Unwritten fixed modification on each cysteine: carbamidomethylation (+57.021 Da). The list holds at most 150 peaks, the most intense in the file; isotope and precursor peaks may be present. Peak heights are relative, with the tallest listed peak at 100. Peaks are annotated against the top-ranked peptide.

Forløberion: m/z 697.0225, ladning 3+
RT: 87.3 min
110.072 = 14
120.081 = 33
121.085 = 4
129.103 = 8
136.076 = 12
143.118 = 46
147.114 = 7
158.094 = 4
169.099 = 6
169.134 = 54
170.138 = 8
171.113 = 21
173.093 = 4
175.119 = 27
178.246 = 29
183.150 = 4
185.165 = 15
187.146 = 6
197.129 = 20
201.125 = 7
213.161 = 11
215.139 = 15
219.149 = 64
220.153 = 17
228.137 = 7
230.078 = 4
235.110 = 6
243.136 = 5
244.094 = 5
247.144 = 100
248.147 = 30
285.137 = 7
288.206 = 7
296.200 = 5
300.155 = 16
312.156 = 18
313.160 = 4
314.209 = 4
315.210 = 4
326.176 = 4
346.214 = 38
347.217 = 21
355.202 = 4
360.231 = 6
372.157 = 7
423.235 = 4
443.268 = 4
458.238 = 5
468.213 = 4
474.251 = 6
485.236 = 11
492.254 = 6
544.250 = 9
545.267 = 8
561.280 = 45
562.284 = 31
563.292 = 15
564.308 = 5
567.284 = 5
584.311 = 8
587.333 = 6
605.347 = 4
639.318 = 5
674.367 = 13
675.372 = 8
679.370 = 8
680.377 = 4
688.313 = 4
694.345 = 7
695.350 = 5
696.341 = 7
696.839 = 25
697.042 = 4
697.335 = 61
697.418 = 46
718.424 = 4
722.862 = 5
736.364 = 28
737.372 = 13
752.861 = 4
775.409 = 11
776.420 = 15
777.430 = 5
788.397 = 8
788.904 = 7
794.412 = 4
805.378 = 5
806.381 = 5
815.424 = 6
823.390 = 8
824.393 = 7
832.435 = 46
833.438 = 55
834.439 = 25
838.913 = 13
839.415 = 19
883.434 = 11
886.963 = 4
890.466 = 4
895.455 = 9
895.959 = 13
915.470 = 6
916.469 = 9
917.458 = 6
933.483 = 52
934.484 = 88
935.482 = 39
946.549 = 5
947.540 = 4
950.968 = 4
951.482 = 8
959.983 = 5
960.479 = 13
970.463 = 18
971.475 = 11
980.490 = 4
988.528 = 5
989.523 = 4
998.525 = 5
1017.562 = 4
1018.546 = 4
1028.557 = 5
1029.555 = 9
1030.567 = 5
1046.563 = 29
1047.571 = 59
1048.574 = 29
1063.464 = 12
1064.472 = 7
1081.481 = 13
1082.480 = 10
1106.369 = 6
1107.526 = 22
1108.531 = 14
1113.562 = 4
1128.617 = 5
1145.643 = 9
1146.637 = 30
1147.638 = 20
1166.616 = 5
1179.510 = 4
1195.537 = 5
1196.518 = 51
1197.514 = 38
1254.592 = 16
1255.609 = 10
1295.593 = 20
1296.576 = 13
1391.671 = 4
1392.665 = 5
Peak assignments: 143.118 a2 | 120.081 immonium F | 736.364 y6 | 175.119 y1 | 1107.526 y9 | 171.113 b2 | 839.415 y14(2+) isotope | 970.463 y8 | 300.155 b3 | 1254.592 y10 | 1108.531 y9 isotope | 110.072 immonium H | 838.913 y14(2+) | 895.959 y15(2+) isotope | 737.372 y6 isotope | 883.434 y7 | 895.455 y15(2+) | 788.397 y13(2+) | 545.267 y9-18(2+) | 788.904 y13(2+) isotope | 1392.665 y11 isotope | 959.983 y16(2+) | 639.318 y5 | 1391.671 y11 | 158.094 y1-17 | 121.085 immonium F isotope | 950.968 y16-18(2+)
Best hit: GLELTALHFHSFPFTSER
P(correct): 99%
Alternative assignments: n/a
Mods: none
Calculated mass: 2088.0429 Da
Intensity explained: 18%
Backbone bonds with an ion: 12 of 17
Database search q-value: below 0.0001
Residues whose order the peaks leave open: G1-L2, A6-L7, F14-E17
Probably co-isolated: VFVLTGTLPGMTR (2+, m/z 696.39): 247.144 b2 | 346.214 b3 | 561.280 y5 | 674.367 y6 | 832.435 y8 | 933.483 y9 | 1046.563 y10 | 1145.643 y11

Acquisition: Organism of origin: Moorella thermoacetica ATCC 39073. The digestion used trypsin. For these measurements the instrument was Orbitrap Fusion Lumos and fragmentation was done by HCD.